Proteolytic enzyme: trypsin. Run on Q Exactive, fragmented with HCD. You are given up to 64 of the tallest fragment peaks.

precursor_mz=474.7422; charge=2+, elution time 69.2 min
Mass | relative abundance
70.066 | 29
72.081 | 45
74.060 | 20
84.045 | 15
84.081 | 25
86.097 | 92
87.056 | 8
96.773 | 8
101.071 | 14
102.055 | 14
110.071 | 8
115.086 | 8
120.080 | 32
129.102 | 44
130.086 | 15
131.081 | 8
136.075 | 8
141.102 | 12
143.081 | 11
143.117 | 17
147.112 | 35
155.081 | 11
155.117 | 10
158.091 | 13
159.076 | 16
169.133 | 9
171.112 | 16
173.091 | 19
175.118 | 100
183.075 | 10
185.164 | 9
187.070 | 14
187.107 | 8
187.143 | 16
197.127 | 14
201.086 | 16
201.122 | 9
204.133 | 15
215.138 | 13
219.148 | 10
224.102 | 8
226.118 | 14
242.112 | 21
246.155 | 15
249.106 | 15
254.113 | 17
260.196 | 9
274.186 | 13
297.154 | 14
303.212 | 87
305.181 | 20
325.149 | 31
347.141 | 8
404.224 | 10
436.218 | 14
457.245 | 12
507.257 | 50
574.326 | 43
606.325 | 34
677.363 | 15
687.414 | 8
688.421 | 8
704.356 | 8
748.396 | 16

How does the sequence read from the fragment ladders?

Neutral mass 947.470 Da (precursor m/z 474.7422, 2+).

y ladder as read from the C-terminus, with water plus a proton (19.018) as the base:
y1 147.112: +128.094 = K
y2 204.133: +57.021 = G
y3 305.181: +101.048 = T
y4 436.218: +131.037 = M
y5 507.257: +71.039 = A
y6 606.325: +99.068 = V
y7 677.363: +71.038 = A
y8 748.396: +71.033 = A
Spacing between the final y ion and MH+: 200.08 = a mass that would fit A + E

The steps fix [200.08 Da]AAVAMTGK, where a mass stands for residues that they leave open.

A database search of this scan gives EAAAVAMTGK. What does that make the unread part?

Gap 200.08 -> EA (200.080)
The whole peptide comes to 947.475 Da, against 947.470 measured.

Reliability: 99%
Marked peaks: 72.081 = imm V | 74.060 = imm T | 84.045 = imm E-H2O | 84.081 = imm K-NH3 | 102.055 = a1 | 129.102 = y1-H2O | 130.086 = y1-NH3 | 147.112 = y1 | 173.091 = a2 | 183.075 = b2-H2O | 187.107 = y2-NH3 | 201.086 = b2 | 204.133 = y2 | 254.113 = b3-H2O | 305.181 = y3 | 325.149 = b4-H2O | 436.218 = y4 | 507.257 = y5 | 606.325 = y6 | 677.363 = y7 | 748.396 = y8